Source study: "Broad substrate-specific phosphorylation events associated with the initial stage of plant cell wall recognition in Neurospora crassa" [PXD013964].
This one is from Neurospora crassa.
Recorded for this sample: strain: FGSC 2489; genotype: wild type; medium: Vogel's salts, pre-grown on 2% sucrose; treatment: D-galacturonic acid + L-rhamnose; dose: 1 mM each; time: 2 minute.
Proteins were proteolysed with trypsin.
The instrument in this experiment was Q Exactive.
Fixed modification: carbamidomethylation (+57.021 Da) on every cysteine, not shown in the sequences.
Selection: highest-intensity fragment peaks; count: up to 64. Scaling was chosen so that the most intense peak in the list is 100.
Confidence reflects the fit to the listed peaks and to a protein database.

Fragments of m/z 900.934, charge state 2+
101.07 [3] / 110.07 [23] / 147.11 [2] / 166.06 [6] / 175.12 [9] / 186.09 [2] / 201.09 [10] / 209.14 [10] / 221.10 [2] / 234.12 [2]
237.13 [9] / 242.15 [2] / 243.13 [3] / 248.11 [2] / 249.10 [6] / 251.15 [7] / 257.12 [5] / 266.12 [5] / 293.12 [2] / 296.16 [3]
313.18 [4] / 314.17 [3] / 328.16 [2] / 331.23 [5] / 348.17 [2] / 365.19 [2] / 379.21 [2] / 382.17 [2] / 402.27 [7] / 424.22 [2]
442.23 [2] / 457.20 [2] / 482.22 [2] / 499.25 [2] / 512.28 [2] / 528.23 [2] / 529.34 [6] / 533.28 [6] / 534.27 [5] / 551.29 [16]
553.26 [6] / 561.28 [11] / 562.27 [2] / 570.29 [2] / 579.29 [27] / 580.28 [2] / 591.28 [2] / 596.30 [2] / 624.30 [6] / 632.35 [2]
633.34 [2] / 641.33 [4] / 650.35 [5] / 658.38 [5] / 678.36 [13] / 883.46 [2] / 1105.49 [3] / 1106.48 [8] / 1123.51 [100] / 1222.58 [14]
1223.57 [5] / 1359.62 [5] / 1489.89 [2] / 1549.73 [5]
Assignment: EALQHVPSSFNSQSNR
Assignment confidence: fairly high, 90%
PTMs: none; Share of listed intensity explained: 69%; Bonds covered: 7 of 15; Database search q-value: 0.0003; Source protein: Nitroreductase (NCU03696, Q1K7Z9); Position in protein: 103-118; Taxon: Neurospora crassa
Peak assignments: immonium Q 101.07, immonium H 110.07, y1 175.12, b2 201.09, int. HV-CO 209.14, int. HV 237.13, int. LQ 242.15, int. QH 266.12, b3-H2O 296.16, b3 314.17, int. QHV 365.19, int. LQH 379.21, b4-H2O 424.22, b4 442.23, a5 551.29, y10-H2O^2 553.26, b5-H2O 561.28, b5-NH3 562.27, b5 579.29, y5 591.28, b6 678.36, y10-H2O 1105.49, y10-NH3 1106.48, y10 1123.51, y11 1222.58, y12 1359.62